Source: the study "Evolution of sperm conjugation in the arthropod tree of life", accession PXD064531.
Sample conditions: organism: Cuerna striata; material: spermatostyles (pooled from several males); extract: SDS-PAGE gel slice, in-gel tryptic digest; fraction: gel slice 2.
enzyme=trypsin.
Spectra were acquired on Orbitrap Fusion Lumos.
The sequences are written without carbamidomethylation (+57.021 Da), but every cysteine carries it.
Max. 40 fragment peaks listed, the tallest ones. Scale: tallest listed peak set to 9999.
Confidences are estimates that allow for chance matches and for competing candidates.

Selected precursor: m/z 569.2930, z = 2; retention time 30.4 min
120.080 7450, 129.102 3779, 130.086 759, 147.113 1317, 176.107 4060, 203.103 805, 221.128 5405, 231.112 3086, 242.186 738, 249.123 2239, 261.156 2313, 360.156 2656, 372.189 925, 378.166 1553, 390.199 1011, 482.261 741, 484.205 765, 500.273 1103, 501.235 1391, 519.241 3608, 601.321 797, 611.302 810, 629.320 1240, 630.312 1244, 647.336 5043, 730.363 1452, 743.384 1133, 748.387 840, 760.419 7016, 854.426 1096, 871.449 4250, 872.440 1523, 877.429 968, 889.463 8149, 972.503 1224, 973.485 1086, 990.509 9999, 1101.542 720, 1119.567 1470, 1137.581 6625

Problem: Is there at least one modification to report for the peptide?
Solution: No, there is none to report.

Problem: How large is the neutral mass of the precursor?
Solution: Using (m/z − 1.00728) × 2, the mass is 1136.571 Da.

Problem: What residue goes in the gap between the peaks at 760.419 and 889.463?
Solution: The gap amounts to 129.044; the matching residue is glutamate (E) at residue mass 129.043.

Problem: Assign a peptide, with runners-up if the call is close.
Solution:
1. FTELKEENK (confidence 99%)

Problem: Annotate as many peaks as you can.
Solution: 120.080 (F immonium); 129.102 (y1-H2O); 130.086 (y1-NH3); 147.113 (y1); 221.128 (a2); 231.112 (b2-H2O); 242.186 (int LK); 249.123 (b2); 261.156 (y2); 360.156 (b3-H2O); 372.189 (y3-H2O); 378.166 (b3); 390.199 (y3); 500.273 (int ELKE); 501.235 (y4-H2O); 519.241 (y4); 629.320 (y5-H2O); 630.312 (y5-NH3); 647.336 (y5); 748.387 (b6); 760.419 (y6); 871.449 (y7-H2O); 872.440 (y7-NH3); 877.429 (b7); 889.463 (y7); 972.503 (y8-H2O); 973.485 (y8-NH3); 990.509 (y8); 1137.581 (prec)

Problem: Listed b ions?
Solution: b2, b3, b6 and b7.

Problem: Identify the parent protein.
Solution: Uncharacterized protein (g.21578, A0A1B6FDN6, Cuerna arida), residues 128 to 136; number of other genes with the same peptide: 4.

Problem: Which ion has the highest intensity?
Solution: The ion observed at m/z 990.509 is y8. It represents the last 8 residues (TELKEENK), charge 1+.

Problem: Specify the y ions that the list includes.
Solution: y1, y2, y3, y4, y5, y6, y7 and y8.